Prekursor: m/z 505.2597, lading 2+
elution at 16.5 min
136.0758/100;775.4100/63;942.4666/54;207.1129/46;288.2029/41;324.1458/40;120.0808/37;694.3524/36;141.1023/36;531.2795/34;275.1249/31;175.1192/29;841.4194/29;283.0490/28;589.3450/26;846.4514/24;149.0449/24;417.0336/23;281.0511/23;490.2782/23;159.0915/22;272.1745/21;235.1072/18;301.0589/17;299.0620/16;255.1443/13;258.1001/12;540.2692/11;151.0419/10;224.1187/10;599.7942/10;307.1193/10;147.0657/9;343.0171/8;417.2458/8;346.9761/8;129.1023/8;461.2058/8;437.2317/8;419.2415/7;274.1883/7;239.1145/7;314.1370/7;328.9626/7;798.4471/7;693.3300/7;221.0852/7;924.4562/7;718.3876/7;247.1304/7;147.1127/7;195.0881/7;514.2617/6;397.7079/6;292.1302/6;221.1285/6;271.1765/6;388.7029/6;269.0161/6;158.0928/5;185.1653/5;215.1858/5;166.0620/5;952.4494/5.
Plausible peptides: {"YAGEVAFPR": "confident, 99%"}
Chemical formula: C47H68N12O13; Precursor error: +1.9 ppm; Intensity explained: 38%; Backbone bonds with an ion: 8 of 8; Observed mass: 1008.505 Da; Order taken from the database: none
Marked peaks: 136.0758 = imm. Y; 775.4100 = y7; 207.1129 = a2; 120.0808 = imm. F; 175.1192 = y1; 589.3450 = y5; 846.4514 = y8; 490.2782 = y4; 272.1745 = y2; 235.1072 = b2; 255.1443 = y2-17; 419.2415 = y3; 718.3876 = y6; 292.1302 = b3; 158.0928 = y1-17

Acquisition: Protein cleavage by trypsin. Spectra were acquired by HCD fragmentation; the instrument was Q Exactive HF.